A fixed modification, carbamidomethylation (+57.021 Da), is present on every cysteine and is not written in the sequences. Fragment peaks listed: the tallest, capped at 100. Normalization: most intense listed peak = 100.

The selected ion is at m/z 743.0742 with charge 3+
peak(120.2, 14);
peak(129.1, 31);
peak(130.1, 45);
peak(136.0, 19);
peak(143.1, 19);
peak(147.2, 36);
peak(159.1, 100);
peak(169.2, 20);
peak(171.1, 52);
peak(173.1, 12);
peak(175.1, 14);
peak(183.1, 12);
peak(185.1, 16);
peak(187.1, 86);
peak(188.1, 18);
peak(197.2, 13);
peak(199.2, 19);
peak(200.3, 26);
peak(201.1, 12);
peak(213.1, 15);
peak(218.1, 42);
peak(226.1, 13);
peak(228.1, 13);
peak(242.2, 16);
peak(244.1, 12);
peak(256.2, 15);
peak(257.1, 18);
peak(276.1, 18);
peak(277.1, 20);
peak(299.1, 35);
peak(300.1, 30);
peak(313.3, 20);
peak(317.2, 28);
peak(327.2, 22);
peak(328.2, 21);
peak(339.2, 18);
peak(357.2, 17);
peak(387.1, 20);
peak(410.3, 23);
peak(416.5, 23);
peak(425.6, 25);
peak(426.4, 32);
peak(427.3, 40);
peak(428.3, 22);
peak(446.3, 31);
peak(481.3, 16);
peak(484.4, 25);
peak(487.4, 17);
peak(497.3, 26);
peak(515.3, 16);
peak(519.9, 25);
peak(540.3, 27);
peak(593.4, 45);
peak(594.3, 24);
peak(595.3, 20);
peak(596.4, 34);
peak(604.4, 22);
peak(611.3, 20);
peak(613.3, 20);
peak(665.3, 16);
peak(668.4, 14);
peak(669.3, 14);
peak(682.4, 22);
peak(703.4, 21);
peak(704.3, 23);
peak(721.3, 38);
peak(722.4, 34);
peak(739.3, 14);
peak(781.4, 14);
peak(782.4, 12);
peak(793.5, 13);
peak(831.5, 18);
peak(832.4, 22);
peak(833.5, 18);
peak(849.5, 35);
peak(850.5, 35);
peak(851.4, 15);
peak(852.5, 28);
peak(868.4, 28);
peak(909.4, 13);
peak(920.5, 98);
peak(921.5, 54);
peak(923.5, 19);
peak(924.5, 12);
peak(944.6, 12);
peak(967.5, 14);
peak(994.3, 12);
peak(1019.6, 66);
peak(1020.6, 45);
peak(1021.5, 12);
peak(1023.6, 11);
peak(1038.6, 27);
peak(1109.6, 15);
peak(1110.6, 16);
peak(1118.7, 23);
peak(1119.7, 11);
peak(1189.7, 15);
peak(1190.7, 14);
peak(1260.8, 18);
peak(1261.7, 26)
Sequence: SVIGAANPTGVAAVVAQQFEVAK
Match confidence: almost certain
Elemental formula: C99H163N27O31; Bond coverage: 15 of 22; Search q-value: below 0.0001; Neutral mass: 2226.201 Da
Peak assignments: 147.2 (y1), 218.1 (y2), 317.2 (y3), 446.3 (y4), 593.4 (y5), 721.3 (y6), 849.5 (y7), 920.5 (y8), 1019.6 (y9), 1118.7 (y10), 1189.7 (y11), 1260.8 (y12), 187.1 (b2), 357.2 (b4), 613.3 (b7), 967.5 (b11), 484.4 (b11(2+)), 1038.6 (b12), 519.9 (b12(2+)), 1109.6 (b13), 129.1 (y1-H2O), 130.1 (y1-NH3), 703.4 (y6-H2O), 704.3 (y6-NH3), 831.5 (y7-H2O), 339.2 (b4-H2O), 410.3 (b5-H2O), 481.3 (b6-H2O), 682.4 (a8), 159.1 (a2 or y3(2+)), 120.2 (imm(F)), 921.5 (y8+i), 1020.6 (y9+i), 1119.7 (y10+i), 1190.7 (y11+i)

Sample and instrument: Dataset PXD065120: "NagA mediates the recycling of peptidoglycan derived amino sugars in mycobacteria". The origin of the sample is Mycolicibacterium smegmatis. Sample conditions: material: whole cells; medium: Middlebrook 7H9; time: mid-exponential phase (OD600 0.8); genotype: nagA deletion mutant. Proteolytic enzyme: trypsin. Data acquired on Orbitrap Fusion. Fragment masses are of low resolution, good to about 0.5 m/z.